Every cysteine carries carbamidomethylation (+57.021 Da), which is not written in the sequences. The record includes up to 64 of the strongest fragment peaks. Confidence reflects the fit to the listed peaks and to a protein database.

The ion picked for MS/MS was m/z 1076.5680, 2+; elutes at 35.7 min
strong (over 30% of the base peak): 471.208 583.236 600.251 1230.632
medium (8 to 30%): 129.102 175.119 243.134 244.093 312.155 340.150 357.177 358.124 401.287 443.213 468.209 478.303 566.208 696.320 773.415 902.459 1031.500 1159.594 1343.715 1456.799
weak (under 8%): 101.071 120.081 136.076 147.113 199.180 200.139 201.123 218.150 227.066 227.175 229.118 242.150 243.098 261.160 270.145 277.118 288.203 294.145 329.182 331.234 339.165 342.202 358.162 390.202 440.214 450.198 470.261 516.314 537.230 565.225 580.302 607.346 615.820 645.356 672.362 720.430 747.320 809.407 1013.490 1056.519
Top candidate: (-17.03)-QDLQDLLIAKEEQEDLLR
Match probability: 99%
Alternatives: none
Mass error: +7.2 ppm
Matched intensity: 71%
Order not fixed by the main ion series: Q1-D2
Fragment matches: immonium Q 101.071, y1+ 175.119, int. LL-CO 199.180, int. AK 200.139, int. DL-CO 201.123, b2+ 227.066, int. LL 227.175, int. DL 229.118, int. LQ 242.150, int. QD 244.093, y2+ 288.203, a3+ 312.155, int. AKE 329.182, b3+ 340.150, int. DLL 342.202, int. DLQ 357.177, int. EDL 358.162, y3+ 401.287, a4+ 440.214, b4-H2O+ 450.198, b4+ 468.209, int. LQDL 470.261, y4+ 516.314, b5-H2O+ 565.225, b5-NH3+ 566.208, y9++ 580.302, b5+ 583.236, y10++ 615.820, y5+ 645.356, y11++ 672.362, b6+ 696.320, y6+ 773.415, b7+ 809.407, y7+ 902.459, y8-H2O+ 1013.490, y8+ 1031.500, y9+ 1159.594, y10+ 1230.632, y11+ 1343.715, y12+ 1456.799

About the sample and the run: Sample: Homo sapiens. The sample: clinical group: histologically normal; time: fetal; material: ovary; extract: basic reversed-phase peptide fractionation; method: basic reversed-phase fractionation, LTQ Orbitrap Velos; fraction: 08. Cleaved with trypsin. Fragmentation used: HCD.